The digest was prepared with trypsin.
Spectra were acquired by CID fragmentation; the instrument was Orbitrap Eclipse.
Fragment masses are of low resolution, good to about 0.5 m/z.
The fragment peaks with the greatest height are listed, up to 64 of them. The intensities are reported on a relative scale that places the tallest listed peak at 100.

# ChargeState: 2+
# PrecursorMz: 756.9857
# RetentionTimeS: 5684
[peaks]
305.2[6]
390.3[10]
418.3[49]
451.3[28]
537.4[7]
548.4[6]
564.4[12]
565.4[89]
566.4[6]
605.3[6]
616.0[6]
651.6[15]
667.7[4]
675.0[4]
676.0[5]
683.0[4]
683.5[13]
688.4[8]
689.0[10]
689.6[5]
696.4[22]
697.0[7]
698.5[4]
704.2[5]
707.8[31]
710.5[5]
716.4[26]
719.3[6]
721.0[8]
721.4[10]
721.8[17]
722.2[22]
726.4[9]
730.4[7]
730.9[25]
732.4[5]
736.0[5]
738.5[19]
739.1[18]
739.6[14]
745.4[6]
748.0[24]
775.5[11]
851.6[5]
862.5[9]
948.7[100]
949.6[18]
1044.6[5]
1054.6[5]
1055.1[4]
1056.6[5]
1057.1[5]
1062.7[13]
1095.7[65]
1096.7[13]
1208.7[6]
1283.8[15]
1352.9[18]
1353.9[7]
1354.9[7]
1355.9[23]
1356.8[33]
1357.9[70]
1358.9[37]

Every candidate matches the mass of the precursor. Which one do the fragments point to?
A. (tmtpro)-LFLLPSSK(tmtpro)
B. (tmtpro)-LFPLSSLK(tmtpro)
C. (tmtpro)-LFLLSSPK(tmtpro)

Answer B: (tmtpro)-LFPLSSLK(tmtpro). b and y ions matched: 8 for A, 13 for B and 8 for C.

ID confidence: 99%
Peak labels: y1 451.3, y2 564.4, y3 651.6, y4 738.5, y5 851.6, y6 948.7, y7 1095.7, b1 418.3, b2 565.4, b4 775.5, b5 862.5, b7 1062.7, b7-H2O 1044.6, a1 390.3, a2 537.4, precursor-H2O^2+ 748.0, b2 13C 566.4, y7 13C 1096.7